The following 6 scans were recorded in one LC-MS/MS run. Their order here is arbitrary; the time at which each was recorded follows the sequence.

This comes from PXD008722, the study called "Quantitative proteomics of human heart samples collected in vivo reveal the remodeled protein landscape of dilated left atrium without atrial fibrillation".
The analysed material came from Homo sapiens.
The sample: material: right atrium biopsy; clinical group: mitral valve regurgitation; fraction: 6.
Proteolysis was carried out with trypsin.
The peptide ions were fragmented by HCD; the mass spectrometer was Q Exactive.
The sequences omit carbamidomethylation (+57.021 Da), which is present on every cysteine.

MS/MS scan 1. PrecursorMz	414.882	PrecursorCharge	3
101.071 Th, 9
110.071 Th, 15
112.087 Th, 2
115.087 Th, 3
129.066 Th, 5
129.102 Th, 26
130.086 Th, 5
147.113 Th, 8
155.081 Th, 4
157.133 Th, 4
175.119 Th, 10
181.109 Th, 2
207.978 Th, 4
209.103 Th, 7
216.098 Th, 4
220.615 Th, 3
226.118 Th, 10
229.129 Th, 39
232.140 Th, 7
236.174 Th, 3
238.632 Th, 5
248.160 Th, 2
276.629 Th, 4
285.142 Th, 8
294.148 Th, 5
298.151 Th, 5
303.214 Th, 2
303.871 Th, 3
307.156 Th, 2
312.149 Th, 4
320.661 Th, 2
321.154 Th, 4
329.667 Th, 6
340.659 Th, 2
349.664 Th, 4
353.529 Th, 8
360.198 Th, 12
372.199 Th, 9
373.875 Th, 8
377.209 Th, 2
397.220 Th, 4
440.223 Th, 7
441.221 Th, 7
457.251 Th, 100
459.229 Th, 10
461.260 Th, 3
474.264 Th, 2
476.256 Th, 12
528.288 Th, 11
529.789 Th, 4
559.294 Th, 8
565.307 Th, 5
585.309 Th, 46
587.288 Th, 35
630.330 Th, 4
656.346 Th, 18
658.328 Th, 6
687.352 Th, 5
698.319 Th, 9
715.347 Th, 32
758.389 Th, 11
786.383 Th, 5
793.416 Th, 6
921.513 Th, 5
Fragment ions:
- 175.119: y1 +R
- 232.140: y2 +G
- 360.198: y3 +Q
- 457.251: y4 +P
- 229.129: y4++
- 528.288: y5 +A
- 585.309: y6 +G
- 656.346: y7 +A
- 372.199: b4
- 459.229: b5 +S
- 587.288: b6 +Q
- 294.148: b6++
- 658.328: b7 +A
- 329.667: b7++
- 715.347: b8 +G
- 786.383: b9 +A
- 440.223: y4-NH3
- 220.615: y4-NH3++
- 441.221: b5-H2O
- 285.142: b6-H2O++
- 320.661: b7-H2O++
- 321.154: b7-NH3++
- 698.319: b8-NH3
- 349.664: b8-NH3++
- 559.294: a6
- 630.330: a7
- 687.352: a8
- 758.389: a9
- 129.066: GA internal
- 216.098: SQ internal
- 226.118: PQ internal
- 101.071: imm(Q)
- 112.087: imm(R-NH3)
Best match: SRGASQAGAPQGR
Est. probability: 99%
Next best: none close
Recorded at 5.5 min

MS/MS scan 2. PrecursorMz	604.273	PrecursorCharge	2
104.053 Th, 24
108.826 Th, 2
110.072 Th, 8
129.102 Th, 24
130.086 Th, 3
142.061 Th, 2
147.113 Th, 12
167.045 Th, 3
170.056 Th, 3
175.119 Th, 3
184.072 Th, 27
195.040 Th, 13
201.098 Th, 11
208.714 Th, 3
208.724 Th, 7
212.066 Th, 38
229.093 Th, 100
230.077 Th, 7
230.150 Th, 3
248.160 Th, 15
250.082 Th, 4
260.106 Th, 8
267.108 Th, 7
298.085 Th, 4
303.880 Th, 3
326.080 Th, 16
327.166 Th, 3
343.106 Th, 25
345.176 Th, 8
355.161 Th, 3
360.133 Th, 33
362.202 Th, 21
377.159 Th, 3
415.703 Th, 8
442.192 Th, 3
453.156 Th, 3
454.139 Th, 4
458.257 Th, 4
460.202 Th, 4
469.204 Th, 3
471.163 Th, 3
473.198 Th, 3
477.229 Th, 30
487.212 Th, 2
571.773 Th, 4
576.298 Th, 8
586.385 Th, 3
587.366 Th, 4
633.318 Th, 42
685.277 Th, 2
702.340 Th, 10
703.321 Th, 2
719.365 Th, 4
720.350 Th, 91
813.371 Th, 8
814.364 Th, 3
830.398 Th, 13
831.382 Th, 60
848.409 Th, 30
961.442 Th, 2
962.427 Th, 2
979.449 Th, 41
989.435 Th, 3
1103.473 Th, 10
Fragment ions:
- 147.113: y1 +K
- 248.160: y2 +T
- 362.202: y3 +N
- 477.229: y4 +N(+0.98)
- 576.298: y5 +V
- 633.318: y6 +G
- 720.350: y7 +S
- 848.409: y8 +Q
- 979.449: y9 +M
- 229.093: b2 +NN
- 360.133: b3 +M
- 129.102: y1-H2O
- 130.086: y1-NH3
- 230.150: y2-H2O
- 345.176: y3-NH3
- 460.202: y4-NH3
- 702.340: y7-H2O
- 703.321: y7-NH3
- 830.398: y8-H2O
- 831.382: y8-NH3
- 415.703: y8-H2O++
- 961.442: y9-H2O
- 962.427: y9-NH3
- 212.066: b2-NH3
- 343.106: b3-NH3
- 471.163: b4-NH3
- 201.098: a2
- 230.077: N(+0.98)N internal
- 260.106: MQ internal
- 104.053: imm(M)
Best match: NNMQSGVN(+0.98)NTK
Est. probability: 95%
Next best: none close
Recorded at 8.7 min

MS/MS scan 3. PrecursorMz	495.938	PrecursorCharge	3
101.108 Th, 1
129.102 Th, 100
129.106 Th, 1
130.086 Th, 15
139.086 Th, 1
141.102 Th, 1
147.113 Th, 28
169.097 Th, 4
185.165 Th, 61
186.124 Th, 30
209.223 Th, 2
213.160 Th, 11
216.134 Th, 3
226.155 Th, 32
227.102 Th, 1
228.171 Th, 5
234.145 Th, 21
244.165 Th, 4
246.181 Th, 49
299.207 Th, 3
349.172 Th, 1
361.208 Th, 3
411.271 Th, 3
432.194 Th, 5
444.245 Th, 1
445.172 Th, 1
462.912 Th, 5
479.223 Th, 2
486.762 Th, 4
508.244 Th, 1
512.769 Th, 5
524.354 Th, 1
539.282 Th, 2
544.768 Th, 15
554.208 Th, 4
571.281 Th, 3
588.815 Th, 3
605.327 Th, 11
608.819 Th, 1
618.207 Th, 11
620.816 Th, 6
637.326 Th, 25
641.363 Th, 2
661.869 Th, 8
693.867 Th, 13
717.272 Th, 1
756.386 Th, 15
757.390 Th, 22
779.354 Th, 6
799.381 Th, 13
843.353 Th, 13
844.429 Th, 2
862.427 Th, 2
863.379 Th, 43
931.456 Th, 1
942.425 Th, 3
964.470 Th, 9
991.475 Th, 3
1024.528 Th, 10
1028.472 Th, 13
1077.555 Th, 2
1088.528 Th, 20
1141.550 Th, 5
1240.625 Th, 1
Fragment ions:
- 147.113: y1 +K
- 246.181: y2 +V
- 361.208: y3 +N(+0.98)
- 508.244: y4 +M(+15.99)
- 863.379: y7 +PEE
- 432.194: y7++
- 991.475: y8 +K
- 1088.528: y9 +P
- 544.768: y9++
- 608.819: y10++ +K
- 637.326: y11++ +G
- 693.867: y12++ +L
- 462.912: y12+++
- 213.160: b2 +VL
- 1240.625: b11
- 620.816: b11++
- 129.102: y1-H2O
- 130.086: y1-NH3
- 228.171: y2-H2O
- 444.245: y4-CH4SO
- 799.381: y7-CH4SO
- 1024.528: y9-CH4SO
- 512.769: y9-CH4SO++
- 605.327: y11-CH4SO++
- 661.869: y12-CH4SO++
- 185.165: a2
- 186.124: GK internal
- 226.155: KP internal
- 227.102: PE internal
- 299.207: LGK internal
- 411.271: GKPK internal
- 618.207: PEEM(+15.99)N(+0.98) internal
- 717.272: PEEM(+15.99)N(+0.98)V internal
- 101.108: imm(K)
Best match: VLGKPKPEEM(+15.99)N(+0.98)VK
Est. probability: 99%
Next best: none close
Recorded at 11.0 min

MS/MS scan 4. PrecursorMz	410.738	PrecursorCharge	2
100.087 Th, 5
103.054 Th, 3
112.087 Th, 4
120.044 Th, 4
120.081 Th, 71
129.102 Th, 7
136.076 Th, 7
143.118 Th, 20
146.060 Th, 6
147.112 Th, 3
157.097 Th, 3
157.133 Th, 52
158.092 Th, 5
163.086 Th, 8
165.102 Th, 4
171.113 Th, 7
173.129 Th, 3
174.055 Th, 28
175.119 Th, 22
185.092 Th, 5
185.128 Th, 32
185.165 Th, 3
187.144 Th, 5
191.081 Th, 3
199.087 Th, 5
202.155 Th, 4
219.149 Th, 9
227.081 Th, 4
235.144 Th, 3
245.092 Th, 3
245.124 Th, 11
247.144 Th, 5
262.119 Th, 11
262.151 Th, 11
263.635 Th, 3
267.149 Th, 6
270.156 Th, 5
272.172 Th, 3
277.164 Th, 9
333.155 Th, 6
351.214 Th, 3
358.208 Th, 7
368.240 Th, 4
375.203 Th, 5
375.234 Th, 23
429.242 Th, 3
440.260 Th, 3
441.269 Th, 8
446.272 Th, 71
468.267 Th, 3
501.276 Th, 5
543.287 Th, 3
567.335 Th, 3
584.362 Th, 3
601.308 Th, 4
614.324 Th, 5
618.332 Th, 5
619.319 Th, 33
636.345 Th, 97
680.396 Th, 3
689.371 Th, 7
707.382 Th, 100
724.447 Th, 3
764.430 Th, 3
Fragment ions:
- 175.119: y1 +R
- 262.151: y2 +S
- 375.234: y3 +L
- 446.272: y4 +A
- 636.345: y5 +W(+3.99)
- 707.382: y6 +A
- 185.128: b2 +IA
- 375.203: b3 +W(+3.99)
- 158.092: y1-NH3
- 245.124: y2-NH3
- 358.208: y3-NH3
- 429.242: y4-NH3
- 618.332: y5-H2O
- 619.319: y5-NH3
- 689.371: y6-H2O
- 157.133: a2
- 262.119: AW(+3.99) internal
- 333.155: AW(+3.99)A internal
- 112.087: imm(R-NH3)
Best match: IAW(+3.99)ALSR
Est. probability: 90%
Next best: none close
Recorded at 30.2 min

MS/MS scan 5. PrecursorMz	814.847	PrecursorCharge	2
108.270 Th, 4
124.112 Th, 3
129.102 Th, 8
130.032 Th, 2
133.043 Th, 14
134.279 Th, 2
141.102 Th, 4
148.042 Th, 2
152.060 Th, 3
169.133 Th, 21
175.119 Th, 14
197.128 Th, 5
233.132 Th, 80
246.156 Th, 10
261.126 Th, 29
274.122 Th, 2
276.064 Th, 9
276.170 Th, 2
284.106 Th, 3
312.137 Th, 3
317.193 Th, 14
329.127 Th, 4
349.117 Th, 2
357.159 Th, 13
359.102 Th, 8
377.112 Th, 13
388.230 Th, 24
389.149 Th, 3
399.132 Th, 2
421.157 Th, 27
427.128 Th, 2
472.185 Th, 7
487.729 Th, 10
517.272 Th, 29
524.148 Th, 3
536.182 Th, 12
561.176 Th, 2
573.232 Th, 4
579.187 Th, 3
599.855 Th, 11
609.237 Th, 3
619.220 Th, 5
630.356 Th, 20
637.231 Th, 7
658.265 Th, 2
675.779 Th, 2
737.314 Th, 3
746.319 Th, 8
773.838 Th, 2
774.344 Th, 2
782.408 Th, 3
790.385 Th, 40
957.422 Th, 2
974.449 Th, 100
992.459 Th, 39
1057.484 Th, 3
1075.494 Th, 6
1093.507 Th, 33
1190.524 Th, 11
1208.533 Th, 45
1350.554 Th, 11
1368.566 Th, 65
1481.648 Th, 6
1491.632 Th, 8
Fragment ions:
- 175.119: y1 +R
- 246.156: y2 +A
- 317.193: y3 +A
- 388.230: y4 +A
- 517.272: y5 +E
- 630.356: y6 +I
- 790.385: y7 +C
- 992.459: y8 +W(+15.99)
- 1093.507: y9 +T
- 1208.533: y10 +D
- 1368.566: y11 +C
- 1481.648: y12 +L
- 261.126: b2 +M(+15.99)L
- 421.157: b3 +C
- 536.182: b4 +D
- 637.231: b5 +T
- 974.449: y8-H2O
- 487.729: y8-H2O++
- 1075.494: y9-H2O
- 1190.524: y10-H2O
- 1350.554: y11-H2O
- 675.779: y11-H2O++
- 197.128: b2-CH4SO
- 357.159: b3-CH4SO
- 472.185: b4-CH4SO
- 573.232: b5-CH4SO
- 619.220: b5-H2O
- 233.132: a2
- 609.237: a5
- 274.122: LC internal
- 276.064: CD internal
- 359.102: CDT-H2O internal
- 377.112: CDT internal
- 389.149: LCD internal
- 579.187: CDTW(+15.99) internal
- 133.043: imm(C(cam))
Best match: M(+15.99)LCDTW(+15.99)CIEAAAR
Est. probability: 90%
Next best: none close
Recorded at 29.9 min

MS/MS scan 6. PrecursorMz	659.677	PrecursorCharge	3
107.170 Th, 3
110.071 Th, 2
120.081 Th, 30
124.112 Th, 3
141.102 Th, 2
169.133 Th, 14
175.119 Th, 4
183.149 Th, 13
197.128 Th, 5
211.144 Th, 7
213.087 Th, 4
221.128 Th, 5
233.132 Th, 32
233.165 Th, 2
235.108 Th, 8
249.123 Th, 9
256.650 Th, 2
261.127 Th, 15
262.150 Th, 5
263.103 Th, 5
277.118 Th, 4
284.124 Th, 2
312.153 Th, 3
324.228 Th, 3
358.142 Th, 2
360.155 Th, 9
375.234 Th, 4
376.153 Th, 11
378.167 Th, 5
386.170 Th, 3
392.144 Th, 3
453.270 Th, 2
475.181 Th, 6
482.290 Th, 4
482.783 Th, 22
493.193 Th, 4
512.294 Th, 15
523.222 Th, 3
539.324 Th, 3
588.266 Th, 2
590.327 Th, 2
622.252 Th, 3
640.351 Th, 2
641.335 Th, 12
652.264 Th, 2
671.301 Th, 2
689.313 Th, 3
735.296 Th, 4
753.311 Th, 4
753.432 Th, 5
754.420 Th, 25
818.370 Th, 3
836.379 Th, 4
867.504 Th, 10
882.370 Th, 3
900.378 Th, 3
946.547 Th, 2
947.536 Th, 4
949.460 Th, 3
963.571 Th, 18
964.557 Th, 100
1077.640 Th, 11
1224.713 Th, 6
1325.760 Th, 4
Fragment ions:
- 175.119: y1 +R
- 262.150: y2 +S
- 375.234: y3 +I
- 512.294: y4 +H
- 256.650: y4++
- 641.335: y5 +Q(+0.98)
- 754.420: y6 +L
- 867.504: y7 +I
- 964.557: y8 +P
- 482.783: y8++
- 1077.640: y9 +L
- 539.324: y9++
- 1224.713: y10 +F
- 1325.760: y11 +T
- 261.127: b2 +M(+15.99)L
- 376.153: b3 +D
- 523.222: b4 +F
- 652.264: b5 +E
- 753.311: b6 +T
- 900.378: b7 +F
- 946.547: y8-H2O
- 947.536: y8-NH3
- 197.128: b2-CH4SO
- 312.153: b3-CH4SO
- 358.142: b3-H2O
- 588.266: b5-CH4SO
- 689.313: b6-CH4SO
- 735.296: b6-H2O
- 836.379: b7-CH4SO
- 882.370: b7-H2O
- 949.460: b8-CH4SO
- 233.132: a2
- 183.149: LP-CO internal
- 211.144: LP internal
- 221.128: TF-CO internal
- 235.108: DF-CO internal
- 249.123: TF internal
- 263.103: DF internal
- 277.118: FE internal
- 324.228: LPI internal
- 360.155: FET-H2O internal
- 378.167: FET internal
- 392.144: DFE internal
- 453.270: PILQ(+0.98) internal
- 493.193: DFET internal
- 590.327: PILQ(+0.98)H internal
- 110.071: imm(H)
- 120.081: imm(F)
Best match: M(+15.99)LDFETFLPILQ(+0.98)HISR
Est. probability: 98%
Next best: none close
Recorded at 57.3 min